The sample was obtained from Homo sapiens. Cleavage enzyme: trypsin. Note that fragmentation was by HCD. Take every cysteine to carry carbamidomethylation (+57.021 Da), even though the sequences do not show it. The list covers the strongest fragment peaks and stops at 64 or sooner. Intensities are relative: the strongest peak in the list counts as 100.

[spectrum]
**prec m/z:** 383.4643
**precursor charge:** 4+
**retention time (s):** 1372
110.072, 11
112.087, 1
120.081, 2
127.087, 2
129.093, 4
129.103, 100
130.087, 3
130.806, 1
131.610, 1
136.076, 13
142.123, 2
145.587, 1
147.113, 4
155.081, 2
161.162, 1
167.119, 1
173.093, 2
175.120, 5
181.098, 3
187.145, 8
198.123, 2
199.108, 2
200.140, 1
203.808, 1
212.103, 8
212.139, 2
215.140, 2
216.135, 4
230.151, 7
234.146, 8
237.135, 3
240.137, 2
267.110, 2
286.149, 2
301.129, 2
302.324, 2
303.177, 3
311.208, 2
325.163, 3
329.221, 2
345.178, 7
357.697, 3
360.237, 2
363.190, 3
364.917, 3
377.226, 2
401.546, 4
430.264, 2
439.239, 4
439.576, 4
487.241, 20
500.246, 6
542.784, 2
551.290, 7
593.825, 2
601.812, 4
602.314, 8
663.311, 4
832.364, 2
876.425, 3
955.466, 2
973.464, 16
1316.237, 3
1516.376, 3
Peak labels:
129.103: y1-H2O
487.241: y8²⁺
973.464: y8
136.076: immonium Y
110.072: immonium H
187.145: internal IT-CO
212.103: internal PN
234.146: y2
230.151: internal TK
551.290: y9²⁺
345.178: y3-H2O
500.246: y4
216.135: b2
439.576: y11³⁺ isotope
439.239: y11³⁺
147.113: y1
601.812: y10²⁺
401.546: y10³⁺
663.311: y5
325.163: y8³⁺
876.425: y7
130.087: y1-NH3
363.190: y3
311.208: b3-H2O
542.784: y9-NH3²⁺
955.466: y8-H2O
329.221: b3
199.108: b2-NH3
267.110: internal HE
212.139: internal TK-H2O
215.140: internal IT
173.093: y3-H2O²⁺
301.129: internal YH
430.264: b4
198.123: b2-H2O
Peptide candidates:
* SKITKPNVYHESK (99%)
PTMs: none | Formula: C68H111N19O21 | Explained intensity: 80% | Bonds covered: 10 of 12 | From protein: Double-stranded RNA-specific editase 1 (ADARB1, P78563) | Taxon: Homo sapiens